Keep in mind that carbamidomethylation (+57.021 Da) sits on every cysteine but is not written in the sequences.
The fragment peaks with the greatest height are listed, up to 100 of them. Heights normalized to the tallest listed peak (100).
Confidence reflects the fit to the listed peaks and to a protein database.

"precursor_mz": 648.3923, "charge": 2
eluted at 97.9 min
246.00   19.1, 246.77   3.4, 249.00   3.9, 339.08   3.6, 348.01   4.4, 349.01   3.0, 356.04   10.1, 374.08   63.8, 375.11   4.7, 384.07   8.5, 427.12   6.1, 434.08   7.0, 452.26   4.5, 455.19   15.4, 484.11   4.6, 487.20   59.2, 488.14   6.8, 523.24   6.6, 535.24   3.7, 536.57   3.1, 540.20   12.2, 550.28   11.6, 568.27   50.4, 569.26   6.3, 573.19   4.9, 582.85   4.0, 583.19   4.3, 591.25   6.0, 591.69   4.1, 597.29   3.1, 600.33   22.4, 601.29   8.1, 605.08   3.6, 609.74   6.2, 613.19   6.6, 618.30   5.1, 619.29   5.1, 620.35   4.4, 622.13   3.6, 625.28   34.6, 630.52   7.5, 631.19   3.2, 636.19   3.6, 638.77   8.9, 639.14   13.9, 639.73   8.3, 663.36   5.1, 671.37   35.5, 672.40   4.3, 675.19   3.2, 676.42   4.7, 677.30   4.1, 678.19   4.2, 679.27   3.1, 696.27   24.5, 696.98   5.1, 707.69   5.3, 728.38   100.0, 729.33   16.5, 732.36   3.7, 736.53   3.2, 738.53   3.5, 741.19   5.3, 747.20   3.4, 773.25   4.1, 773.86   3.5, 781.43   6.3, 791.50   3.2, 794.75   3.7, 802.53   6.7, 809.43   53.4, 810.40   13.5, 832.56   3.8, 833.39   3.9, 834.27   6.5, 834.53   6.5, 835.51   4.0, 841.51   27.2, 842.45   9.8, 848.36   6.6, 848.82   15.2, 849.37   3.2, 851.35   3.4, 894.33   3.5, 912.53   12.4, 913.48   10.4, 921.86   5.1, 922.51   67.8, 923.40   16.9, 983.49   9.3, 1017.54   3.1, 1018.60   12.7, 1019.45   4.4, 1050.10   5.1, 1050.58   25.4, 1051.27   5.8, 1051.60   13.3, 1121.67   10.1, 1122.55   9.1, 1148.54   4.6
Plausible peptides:
1. GIAAAALGALLQAR - 0.99
Mods: none
Molecular formula: C57H102N18O16
Theoretical neutral mass: 1294.7721 Da
Explained intensity: 68%
Backbone bonds with an ion: 10 of 13
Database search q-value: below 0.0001
Stretches of unproven order: G1-A4
Explained peaks: y2 (246.00); y3 (374.08); y3 M+1 (375.11); b5 (384.07); a6 (427.12); b6 (455.19); y4 (487.20); y4 M+1 (488.14); b7-H2O (550.28); b7 (568.27); b7 M+1 (569.26); a8 (597.29); y5 (600.33); y5 M+1 (601.29); b8 (625.28); parent-H2O^2 (639.14); y6 (671.37); y6 M+1 (672.40); b9 (696.27); y7 (728.38); y7 M+1 (729.33); a10 (781.43); b10-H2O (791.50); b10 (809.43); b10 M+1 (810.40); y8 (841.51); y8 M+1 (842.45); y9 (912.53); b11 (922.51); b11 M+1 (923.40); y10 (983.49); b12 (1050.58); b13 (1121.67)

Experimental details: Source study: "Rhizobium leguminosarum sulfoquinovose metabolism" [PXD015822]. The material is from Rhizobium cf. leguminosarum. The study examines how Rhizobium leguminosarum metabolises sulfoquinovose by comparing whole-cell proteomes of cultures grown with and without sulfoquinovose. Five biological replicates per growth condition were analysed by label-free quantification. The digestion used trypsin. For these measurements the instrument was LTQ Orbitrap Elite and fragmentation was done by CID. Expect fragment mass errors of up to 0.5 m/z.